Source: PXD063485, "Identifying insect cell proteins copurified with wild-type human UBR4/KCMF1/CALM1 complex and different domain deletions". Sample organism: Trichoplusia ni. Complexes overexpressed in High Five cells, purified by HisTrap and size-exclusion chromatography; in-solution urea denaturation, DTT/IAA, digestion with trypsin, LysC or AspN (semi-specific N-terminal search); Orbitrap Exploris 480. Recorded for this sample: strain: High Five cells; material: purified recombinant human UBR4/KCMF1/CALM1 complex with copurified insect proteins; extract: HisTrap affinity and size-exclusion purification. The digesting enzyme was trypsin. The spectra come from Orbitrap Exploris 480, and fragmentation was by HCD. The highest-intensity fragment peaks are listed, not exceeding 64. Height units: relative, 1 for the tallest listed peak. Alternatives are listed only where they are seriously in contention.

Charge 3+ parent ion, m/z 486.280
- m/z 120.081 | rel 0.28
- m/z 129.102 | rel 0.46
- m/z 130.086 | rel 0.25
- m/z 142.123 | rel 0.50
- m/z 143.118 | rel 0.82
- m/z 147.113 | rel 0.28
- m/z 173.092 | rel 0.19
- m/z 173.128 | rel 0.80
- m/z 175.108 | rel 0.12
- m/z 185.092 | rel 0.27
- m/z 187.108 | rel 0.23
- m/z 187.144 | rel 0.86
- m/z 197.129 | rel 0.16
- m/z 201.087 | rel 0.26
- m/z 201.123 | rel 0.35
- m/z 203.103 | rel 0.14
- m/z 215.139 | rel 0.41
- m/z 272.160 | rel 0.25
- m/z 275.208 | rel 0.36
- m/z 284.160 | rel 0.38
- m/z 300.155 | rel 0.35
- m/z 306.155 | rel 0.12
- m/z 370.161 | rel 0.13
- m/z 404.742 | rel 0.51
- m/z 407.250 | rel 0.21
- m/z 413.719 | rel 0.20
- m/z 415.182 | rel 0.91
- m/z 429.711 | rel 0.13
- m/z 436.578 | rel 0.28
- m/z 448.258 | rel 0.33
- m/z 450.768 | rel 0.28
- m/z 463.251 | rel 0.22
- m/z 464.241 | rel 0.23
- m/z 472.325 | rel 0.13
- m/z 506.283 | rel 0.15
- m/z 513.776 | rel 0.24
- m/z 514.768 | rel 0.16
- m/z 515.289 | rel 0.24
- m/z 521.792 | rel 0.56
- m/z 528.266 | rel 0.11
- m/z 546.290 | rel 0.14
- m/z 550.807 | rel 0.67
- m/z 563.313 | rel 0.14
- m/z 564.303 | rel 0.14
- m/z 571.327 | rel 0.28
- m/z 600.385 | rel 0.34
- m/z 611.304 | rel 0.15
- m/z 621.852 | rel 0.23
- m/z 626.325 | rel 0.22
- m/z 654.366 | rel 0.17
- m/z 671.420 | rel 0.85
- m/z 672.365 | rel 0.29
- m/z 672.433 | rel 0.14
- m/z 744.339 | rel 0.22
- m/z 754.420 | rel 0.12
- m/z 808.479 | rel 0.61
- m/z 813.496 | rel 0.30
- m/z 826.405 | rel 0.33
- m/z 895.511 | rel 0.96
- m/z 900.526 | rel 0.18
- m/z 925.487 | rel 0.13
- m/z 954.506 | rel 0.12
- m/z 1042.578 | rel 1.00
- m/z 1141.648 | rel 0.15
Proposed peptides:
* ITTVFSHAQRVVV - near certain
Elemental formula: C66H109N19O18
Calculated monoisotopic mass: 1455.8198 Da
Share of listed intensity explained: 37%
Bond coverage: 8 of 12
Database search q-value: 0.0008
From protein: 40S ribosomal protein S27 (LOC113499356, A0A7E5W4Q2)
Location: 43-55
Taxon: Trichoplusia ni
Precursor neutral mass: 1455.818 Da
Termini: one end was not made by the enzyme
Stretches of unproven order: I1-T2, R10-V13
Interpreted peaks:
- m/z 120.081 | rel 0.28 | annotation immonium F
- m/z 129.102 | rel 0.46 | annotation ?
- m/z 130.086 | rel 0.25 | annotation ?
- m/z 142.123 | rel 0.50 | annotation ?
- m/z 143.118 | rel 0.82 | annotation ?
- m/z 147.113 | rel 0.28 | annotation ?
- m/z 173.092 | rel 0.19 | annotation ?
- m/z 173.128 | rel 0.80 | annotation ?
- m/z 175.108 | rel 0.12 | annotation ?
- m/z 185.092 | rel 0.27 | annotation ?
- m/z 187.108 | rel 0.23 | annotation ?
- m/z 187.144 | rel 0.86 | annotation a2
- m/z 197.129 | rel 0.16 | annotation b2-H2O
- m/z 201.087 | rel 0.26 | annotation ?
- m/z 201.123 | rel 0.35 | annotation ?
- m/z 203.103 | rel 0.14 | annotation ?
- m/z 215.139 | rel 0.41 | annotation b2
- m/z 272.160 | rel 0.25 | annotation ?
- m/z 275.208 | rel 0.36 | annotation ?
- m/z 284.160 | rel 0.38 | annotation ?
- m/z 300.155 | rel 0.35 | annotation ?
- m/z 306.155 | rel 0.12 | annotation ?
- m/z 370.161 | rel 0.13 | annotation ?
- m/z 404.742 | rel 0.51 | annotation y7²⁺
- m/z 407.250 | rel 0.21 | annotation ?
- m/z 413.719 | rel 0.20 | annotation ?
- m/z 415.182 | rel 0.91 | annotation ?
- m/z 429.711 | rel 0.13 | annotation ?
- m/z 436.578 | rel 0.28 | annotation ?
- m/z 448.258 | rel 0.33 | annotation y8²⁺
- m/z 450.768 | rel 0.28 | annotation ?
- m/z 463.251 | rel 0.22 | annotation ?
- m/z 464.241 | rel 0.23 | annotation ?
- m/z 472.325 | rel 0.13 | annotation y4
- m/z 506.283 | rel 0.15 | annotation ?
- m/z 513.776 | rel 0.24 | annotation ?
- m/z 514.768 | rel 0.16 | annotation ?
- m/z 515.289 | rel 0.24 | annotation ?
- m/z 521.792 | rel 0.56 | annotation y9²⁺
- m/z 528.266 | rel 0.11 | annotation ?
- m/z 546.290 | rel 0.14 | annotation ?
- m/z 550.807 | rel 0.67 | annotation ?
- m/z 563.313 | rel 0.14 | annotation ?
- m/z 564.303 | rel 0.14 | annotation ?
- m/z 571.327 | rel 0.28 | annotation y10²⁺
- m/z 600.385 | rel 0.34 | annotation y5
- m/z 611.304 | rel 0.15 | annotation ?
- m/z 621.852 | rel 0.23 | annotation y11²⁺
- m/z 626.325 | rel 0.22 | annotation ?
- m/z 654.366 | rel 0.17 | annotation ?
- m/z 671.420 | rel 0.85 | annotation y6
- m/z 672.365 | rel 0.29 | annotation ?
- m/z 672.433 | rel 0.14 | annotation ?
- m/z 744.339 | rel 0.22 | annotation ?
- m/z 754.420 | rel 0.12 | annotation ?
- m/z 808.479 | rel 0.61 | annotation y7
- m/z 813.496 | rel 0.30 | annotation ?
- m/z 826.405 | rel 0.33 | annotation ?
- m/z 895.511 | rel 0.96 | annotation y8
- m/z 900.526 | rel 0.18 | annotation ?
- m/z 925.487 | rel 0.13 | annotation ?
- m/z 954.506 | rel 0.12 | annotation ?
- m/z 1042.578 | rel 1.00 | annotation y9
- m/z 1141.648 | rel 0.15 | annotation y10